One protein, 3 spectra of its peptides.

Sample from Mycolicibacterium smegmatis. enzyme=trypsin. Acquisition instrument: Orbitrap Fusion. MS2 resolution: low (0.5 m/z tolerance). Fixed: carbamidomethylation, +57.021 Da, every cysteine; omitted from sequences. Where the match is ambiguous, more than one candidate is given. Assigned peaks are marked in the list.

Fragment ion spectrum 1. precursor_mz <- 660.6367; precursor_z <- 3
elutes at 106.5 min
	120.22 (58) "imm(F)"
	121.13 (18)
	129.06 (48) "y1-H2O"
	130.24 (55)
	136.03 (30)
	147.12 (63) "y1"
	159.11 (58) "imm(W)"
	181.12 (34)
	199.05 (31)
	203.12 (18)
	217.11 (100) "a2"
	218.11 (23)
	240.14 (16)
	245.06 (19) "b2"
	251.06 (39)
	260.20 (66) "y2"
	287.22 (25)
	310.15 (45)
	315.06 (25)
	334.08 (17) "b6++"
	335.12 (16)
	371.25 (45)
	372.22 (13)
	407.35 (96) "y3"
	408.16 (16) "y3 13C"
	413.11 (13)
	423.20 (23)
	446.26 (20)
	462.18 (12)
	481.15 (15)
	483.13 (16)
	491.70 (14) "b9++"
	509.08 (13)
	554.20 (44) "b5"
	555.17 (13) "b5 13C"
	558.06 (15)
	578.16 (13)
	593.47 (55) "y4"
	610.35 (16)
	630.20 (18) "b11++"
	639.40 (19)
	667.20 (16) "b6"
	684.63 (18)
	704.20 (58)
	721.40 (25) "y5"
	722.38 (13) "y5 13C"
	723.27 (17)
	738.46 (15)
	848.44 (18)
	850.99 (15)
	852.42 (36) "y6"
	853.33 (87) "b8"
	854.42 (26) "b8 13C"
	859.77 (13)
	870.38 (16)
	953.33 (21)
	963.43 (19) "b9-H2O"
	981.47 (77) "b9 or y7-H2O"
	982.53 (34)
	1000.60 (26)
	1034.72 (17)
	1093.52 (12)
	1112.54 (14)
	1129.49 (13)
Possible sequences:
1. DEGDHLGEQFMQWFLK, 0.99

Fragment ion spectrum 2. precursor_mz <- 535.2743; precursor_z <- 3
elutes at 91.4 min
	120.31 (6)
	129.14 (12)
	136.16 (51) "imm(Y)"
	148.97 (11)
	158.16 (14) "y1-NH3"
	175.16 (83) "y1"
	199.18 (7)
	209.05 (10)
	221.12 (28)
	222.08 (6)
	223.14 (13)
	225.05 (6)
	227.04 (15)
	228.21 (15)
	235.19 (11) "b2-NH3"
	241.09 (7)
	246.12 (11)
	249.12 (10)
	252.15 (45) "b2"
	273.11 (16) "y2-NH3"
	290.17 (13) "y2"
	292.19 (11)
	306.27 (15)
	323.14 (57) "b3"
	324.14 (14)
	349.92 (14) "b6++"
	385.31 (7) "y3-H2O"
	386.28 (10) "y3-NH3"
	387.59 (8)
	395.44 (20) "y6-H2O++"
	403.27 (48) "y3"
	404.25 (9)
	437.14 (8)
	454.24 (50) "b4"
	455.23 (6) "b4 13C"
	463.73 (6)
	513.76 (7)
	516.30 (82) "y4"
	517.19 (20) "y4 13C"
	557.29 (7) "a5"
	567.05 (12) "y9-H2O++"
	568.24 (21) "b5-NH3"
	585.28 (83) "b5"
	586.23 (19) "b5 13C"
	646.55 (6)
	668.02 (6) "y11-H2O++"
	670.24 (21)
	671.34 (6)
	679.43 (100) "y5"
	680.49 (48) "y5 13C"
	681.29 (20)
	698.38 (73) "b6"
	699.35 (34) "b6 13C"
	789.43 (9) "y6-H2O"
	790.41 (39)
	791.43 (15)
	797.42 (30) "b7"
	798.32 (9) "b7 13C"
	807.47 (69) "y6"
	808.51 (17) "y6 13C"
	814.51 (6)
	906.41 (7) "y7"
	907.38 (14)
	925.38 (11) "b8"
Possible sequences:
1. NHAMMLVQYLLDR, 0.99

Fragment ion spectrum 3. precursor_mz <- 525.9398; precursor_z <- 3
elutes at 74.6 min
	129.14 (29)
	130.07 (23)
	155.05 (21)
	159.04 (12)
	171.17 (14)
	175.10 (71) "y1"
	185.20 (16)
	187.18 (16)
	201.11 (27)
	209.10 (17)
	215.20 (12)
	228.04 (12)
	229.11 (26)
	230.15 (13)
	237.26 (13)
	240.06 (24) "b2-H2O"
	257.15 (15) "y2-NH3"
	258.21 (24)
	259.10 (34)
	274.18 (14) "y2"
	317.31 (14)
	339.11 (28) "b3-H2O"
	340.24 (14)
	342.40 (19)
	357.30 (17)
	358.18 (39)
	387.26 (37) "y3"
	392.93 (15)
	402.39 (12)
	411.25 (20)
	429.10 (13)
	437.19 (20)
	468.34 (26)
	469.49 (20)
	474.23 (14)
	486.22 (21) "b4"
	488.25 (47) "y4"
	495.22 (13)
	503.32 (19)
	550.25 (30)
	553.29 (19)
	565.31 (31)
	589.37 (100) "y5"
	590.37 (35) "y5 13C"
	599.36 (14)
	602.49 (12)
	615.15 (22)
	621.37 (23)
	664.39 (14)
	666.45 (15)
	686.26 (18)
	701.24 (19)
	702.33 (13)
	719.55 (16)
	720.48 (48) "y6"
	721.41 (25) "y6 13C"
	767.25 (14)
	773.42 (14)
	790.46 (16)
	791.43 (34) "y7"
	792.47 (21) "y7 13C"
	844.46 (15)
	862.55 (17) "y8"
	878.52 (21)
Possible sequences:
1. EQVEEVAAMTTLVR, 0.99

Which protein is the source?
Ferritin BfrB (bfrB, A0R647).

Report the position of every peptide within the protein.
NHAMMLVQYLLDR (57-69), DEGDHLGEQFMQWFLK (115-130), EQVEEVAAMTTLVR (131-144).

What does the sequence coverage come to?
They cover 43 of 181 residues (24%).